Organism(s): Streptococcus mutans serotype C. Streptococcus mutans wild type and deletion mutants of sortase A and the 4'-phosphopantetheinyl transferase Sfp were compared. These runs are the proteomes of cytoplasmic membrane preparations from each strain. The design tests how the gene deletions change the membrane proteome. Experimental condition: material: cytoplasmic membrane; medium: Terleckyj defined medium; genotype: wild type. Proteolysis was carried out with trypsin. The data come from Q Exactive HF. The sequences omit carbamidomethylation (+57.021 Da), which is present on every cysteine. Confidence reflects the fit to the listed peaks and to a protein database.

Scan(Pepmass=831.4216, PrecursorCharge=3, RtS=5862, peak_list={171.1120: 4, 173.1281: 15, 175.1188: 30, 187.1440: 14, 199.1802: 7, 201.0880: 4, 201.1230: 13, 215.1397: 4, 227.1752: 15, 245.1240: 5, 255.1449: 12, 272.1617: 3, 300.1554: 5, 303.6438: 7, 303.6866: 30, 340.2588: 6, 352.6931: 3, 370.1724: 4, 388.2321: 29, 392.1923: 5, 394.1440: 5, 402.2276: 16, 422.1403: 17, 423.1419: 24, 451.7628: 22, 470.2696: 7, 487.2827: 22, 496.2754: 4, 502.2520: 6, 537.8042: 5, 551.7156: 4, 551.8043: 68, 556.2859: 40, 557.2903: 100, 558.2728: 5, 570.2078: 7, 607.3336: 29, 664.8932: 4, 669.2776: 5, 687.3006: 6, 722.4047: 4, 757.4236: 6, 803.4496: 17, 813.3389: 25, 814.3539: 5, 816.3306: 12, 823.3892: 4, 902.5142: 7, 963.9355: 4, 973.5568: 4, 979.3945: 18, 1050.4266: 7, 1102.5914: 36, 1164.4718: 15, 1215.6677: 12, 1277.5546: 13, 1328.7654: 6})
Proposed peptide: DVVRHPVVAEIINAYEESTDVH
Est. probability: 0.99
Alternatives: none close
Molecular formula: C109H170N30O37 | Mass error: +3.5 ppm | Matched intensity: 48% | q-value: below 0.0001 | Source protein: PhoH-like protein (IGS65_000655, A0AAX1K2P1) | Position in protein: 300-321
Annotated peaks: 171.11 [int. VA]; 199.18 [int. II-CO]; 201.09 [int. AE]; 227.18 [int. II]; 255.14 [y2]; 300.16 [int. VAE]; 352.69 [b6 2+]; 370.17 [y3]; 402.23 [b7 2+]; 451.76 [b8 2+]; 470.27 [b4]; 487.28 [b9 2+]; 496.28 [int. PVVAE]; 551.80 [b10 2+]; 607.33 [b5]; 664.89 [b12 2+]; 669.28 [y6-H2O]; 687.30 [y6]; 757.42 [b14 2+]; 803.45 [b7]; 816.33 [y7]; 902.51 [b8]; 973.56 [b9]; 979.39 [y8]; 1050.43 [y9]; 1102.59 [b10]; 1164.47 [y10]; 1215.67 [b11]; 1277.55 [y11]; 1328.77 [b12]